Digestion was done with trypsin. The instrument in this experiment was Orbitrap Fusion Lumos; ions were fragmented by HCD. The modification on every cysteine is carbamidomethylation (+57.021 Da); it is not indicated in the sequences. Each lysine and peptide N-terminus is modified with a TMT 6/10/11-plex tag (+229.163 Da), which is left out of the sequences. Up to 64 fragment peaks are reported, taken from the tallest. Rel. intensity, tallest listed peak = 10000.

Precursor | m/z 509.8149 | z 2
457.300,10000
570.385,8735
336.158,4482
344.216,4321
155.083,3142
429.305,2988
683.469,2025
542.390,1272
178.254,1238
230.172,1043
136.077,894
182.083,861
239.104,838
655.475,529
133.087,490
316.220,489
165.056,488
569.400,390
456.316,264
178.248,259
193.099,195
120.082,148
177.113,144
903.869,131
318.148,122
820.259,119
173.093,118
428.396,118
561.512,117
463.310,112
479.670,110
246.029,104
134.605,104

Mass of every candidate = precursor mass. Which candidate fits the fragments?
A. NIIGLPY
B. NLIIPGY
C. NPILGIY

B, that is, NLIIPGY. Matched ions (b and y): 4 for A, 7 for B and 2 for C.

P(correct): 0.99
What each peak is:
136.077,immonium Y
155.083,int(PG)
182.083,y1
230.172,tag ion
239.104,y2
316.220,a1
318.148,y3-H2O
336.158,y3
344.216,b1
429.305,a2
457.300,b2
542.390,a3
570.385,b3
655.475,a4
683.469,b4